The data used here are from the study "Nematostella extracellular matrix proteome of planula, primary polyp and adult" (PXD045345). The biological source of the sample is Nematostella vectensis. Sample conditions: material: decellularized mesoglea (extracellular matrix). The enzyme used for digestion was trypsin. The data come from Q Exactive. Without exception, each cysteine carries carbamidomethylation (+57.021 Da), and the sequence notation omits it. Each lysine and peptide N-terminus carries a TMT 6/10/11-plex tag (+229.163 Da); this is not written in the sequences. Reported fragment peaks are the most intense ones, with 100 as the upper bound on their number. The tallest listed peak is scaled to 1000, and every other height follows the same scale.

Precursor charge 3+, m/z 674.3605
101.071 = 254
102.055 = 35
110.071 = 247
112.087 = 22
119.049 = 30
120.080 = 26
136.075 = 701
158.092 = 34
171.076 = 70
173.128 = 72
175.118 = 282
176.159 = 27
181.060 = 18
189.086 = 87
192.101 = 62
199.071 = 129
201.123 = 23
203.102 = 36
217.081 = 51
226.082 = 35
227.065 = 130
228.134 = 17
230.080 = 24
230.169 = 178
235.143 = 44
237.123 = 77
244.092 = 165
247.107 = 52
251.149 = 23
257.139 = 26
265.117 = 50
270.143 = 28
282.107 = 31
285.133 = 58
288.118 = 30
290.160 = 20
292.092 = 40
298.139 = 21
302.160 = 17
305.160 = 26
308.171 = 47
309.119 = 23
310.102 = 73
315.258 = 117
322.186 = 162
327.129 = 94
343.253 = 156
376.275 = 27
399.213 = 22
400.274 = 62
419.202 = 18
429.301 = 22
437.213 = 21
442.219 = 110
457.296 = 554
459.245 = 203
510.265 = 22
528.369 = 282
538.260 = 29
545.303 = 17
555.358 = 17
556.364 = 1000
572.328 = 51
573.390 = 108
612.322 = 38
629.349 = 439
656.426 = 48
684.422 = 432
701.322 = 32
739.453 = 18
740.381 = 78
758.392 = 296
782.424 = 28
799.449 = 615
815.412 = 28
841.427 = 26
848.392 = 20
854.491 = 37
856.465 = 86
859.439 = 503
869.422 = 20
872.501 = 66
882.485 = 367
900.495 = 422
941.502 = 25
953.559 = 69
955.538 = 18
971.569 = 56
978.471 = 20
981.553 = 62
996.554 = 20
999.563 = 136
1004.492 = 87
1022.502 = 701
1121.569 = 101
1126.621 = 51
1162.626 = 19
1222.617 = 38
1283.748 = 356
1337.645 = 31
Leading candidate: IGGVQDTVYTEGLHFR (99%)
Molecular formula: C88[13C]4H142N23[15N]O27
Calculated mass: 2020.0581 Da
Mass error: +0.8 ppm
Intensity explained: 84%
Cleavages seen: 15 of 15
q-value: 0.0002
Source protein: Prohibitin (NEMVEDRAFT_v1g242223, A7S1L7)
Protein positions: 55-70
Stretches of unproven order: none
Ion assignments:
* 101.07 = imm. Q
* 102.06 = imm. E
* 110.07 = imm. H
* 112.09 = imm. R-NH3
* 120.08 = imm. F
* 136.08 = imm. Y
* 158.09 = y1-NH3
* 173.13 = int(TV-CO)
* 175.12 = y1
* 189.09 = int(DT-CO)
* 199.07 = int(DT-H2O)
* 201.12 = int(TV)
* 217.08 = int(DT)
* 228.13 = int(VQ)
* 230.17 = intact tag
* 237.12 = int(YT-CO)
* 244.09 = int(QD)
* 247.11 = int(YT-H2O)
* 251.15 = int(LH)
* 257.14 = int(HF-CO)
* 265.12 = int(YT)
* 285.13 = int(HF)
* 288.12 = int(TEG)
* 305.16 = y2-NH3
* 308.17 = int(GLH)
* 315.26 = a1
* 322.19 = y2
* 343.25 = b1
* 400.27 = b2
* 429.30 = a3
* 437.21 = int(EGLH)
* 442.22 = y3-NH3
* 457.30 = b3
* 459.25 = y3
* 528.37 = a4
* 556.36 = b4
* 572.33 = y4
* 612.32 = y5-NH3
* 629.35 = y5
* 656.43 = a5
* 684.42 = b5
* 740.38 = y6-H2O
* 758.39 = y6
* 782.42 = b6-NH3
* 799.45 = b6
* 841.43 = y7-H2O
* 859.44 = y7
* 872.50 = a7
* 882.49 = b7-H2O
* 900.50 = b7
* 971.57 = a8
* 981.55 = b8-H2O
* 999.56 = b8
* 1004.49 = y8-H2O
* 1022.50 = y8
* 1121.57 = y9
* 1162.63 = b9
* 1222.62 = y10
* 1337.65 = y11